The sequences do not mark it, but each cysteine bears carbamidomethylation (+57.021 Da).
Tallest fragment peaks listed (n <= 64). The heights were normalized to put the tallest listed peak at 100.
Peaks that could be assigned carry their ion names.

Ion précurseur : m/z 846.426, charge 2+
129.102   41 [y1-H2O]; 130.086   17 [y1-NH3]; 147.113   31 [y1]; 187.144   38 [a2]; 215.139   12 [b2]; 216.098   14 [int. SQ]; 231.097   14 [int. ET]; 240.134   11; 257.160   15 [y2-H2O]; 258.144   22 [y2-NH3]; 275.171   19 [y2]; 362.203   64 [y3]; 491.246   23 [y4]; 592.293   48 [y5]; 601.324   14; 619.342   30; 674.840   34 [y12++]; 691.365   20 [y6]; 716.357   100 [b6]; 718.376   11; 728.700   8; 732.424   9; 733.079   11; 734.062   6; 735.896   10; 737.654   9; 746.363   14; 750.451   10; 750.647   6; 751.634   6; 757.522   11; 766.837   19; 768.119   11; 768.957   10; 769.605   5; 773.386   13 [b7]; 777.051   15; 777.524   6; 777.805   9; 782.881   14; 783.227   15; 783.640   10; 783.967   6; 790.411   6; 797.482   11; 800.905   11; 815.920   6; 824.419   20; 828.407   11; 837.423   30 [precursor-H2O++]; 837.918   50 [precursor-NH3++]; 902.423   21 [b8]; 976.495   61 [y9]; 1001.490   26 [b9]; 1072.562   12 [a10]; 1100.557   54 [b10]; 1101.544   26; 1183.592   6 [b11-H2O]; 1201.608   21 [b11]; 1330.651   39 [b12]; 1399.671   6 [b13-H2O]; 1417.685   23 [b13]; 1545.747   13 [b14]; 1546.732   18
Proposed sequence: TIETRDGEVVTESQK
ID confidence: 0.98
Alternative assignments: none close
Theoretical neutral mass: 1690.8374 Da; Bonds covered: 11 of 14; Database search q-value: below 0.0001; Protein match: Peripherin (Prph, A0A2R8W6R6); Organism: Mus musculus; Order not fixed by the main ion series: T1-I2, T4-D6

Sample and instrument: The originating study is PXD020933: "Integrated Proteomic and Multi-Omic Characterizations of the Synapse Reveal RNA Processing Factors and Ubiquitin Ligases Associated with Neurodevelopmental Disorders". The study's record names Homo sapiens and Mus musculus. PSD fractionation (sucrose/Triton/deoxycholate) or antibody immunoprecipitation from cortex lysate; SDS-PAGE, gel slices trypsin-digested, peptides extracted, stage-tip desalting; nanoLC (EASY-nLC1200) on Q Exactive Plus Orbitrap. The proteins were cleaved with trypsin. The experiment used HCD for fragmentation.